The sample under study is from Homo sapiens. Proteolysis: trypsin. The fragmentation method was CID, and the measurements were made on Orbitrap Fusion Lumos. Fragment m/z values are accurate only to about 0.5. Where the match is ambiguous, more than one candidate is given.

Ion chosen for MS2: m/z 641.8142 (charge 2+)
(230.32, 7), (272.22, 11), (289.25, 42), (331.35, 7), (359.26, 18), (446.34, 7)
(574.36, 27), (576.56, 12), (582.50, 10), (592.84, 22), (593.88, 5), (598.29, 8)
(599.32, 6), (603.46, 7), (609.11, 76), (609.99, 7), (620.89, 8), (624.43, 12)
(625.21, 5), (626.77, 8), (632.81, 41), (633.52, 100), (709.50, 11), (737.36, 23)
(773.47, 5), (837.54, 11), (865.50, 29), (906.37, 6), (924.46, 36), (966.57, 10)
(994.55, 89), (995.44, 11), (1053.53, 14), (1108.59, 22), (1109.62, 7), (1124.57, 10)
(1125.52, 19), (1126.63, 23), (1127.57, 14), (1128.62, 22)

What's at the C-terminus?
Arginine, R.

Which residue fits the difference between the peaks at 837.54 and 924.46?
A residue mass of 87.03, that of serine (S), matches the observed gap of 86.92.

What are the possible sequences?
1. (+229.16)-ESQYQENR (very strong, 99%)

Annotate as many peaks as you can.
b6 (994.55) | y2 (289.25) | precursor-H2O²⁺ (632.81) | y7 (924.46) | b5 (865.50) | b3 (574.36) | b4 (737.36) | b7 (1108.59) | b1 (359.26) | y5 (709.50) | b6 13C (995.44) | y2-NH3 (272.22) | y6 (837.54) | a6 (966.57) | b7 13C (1109.62) | a1 (331.35) | b2 (446.34) | y7-H2O (906.37)

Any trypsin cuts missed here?
It has none.

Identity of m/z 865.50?
The ion b5 accounts for m/z 865.50: the first 5 residues (ESQYQ), charge 1+.